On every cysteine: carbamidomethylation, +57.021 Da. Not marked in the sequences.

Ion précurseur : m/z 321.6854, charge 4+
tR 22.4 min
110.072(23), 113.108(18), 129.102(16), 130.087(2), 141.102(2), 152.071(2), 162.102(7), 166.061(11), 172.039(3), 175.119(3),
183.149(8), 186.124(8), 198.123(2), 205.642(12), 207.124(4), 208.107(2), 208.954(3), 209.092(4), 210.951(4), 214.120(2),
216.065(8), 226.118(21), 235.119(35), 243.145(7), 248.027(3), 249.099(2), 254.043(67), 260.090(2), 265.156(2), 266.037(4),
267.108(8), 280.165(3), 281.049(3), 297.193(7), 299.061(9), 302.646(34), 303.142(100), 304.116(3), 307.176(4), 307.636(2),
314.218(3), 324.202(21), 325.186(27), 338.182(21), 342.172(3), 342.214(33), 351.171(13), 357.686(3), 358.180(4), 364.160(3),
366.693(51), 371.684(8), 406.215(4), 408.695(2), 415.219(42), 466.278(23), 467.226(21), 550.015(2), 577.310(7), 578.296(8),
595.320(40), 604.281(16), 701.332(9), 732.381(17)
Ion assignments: 110.072 H immonium, 129.102 y1-H2O, 130.087 y1-NH3, 226.118 b2-NH3, 243.145 b2, 314.218 a3, 324.202 b3-H2O, 325.186 b3-NH3, 342.214 b3, 357.686 y5-H2O++, 358.180 y5-NH3++, 364.160 int PHE, 366.693 y5++, 406.215 y6-H2O++, 415.219 y6++, 466.278 y3, 577.310 y4-H2O, 578.296 y4-NH3, 595.320 y4, 732.381 y5
Match: KNVIPHEYRK [0.99]
Elemental formula: C58H94N18O15
Calculated monoisotopic mass: 1282.7146 Da
Precursor mass error: -1.6 ppm
Matched intensity: 42%
Taxon: Homo sapiens
Precursor neutral mass: 1282.712 Da

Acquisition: Material from Homo sapiens was analysed. Protease: trypsin. Frag. method: HCD.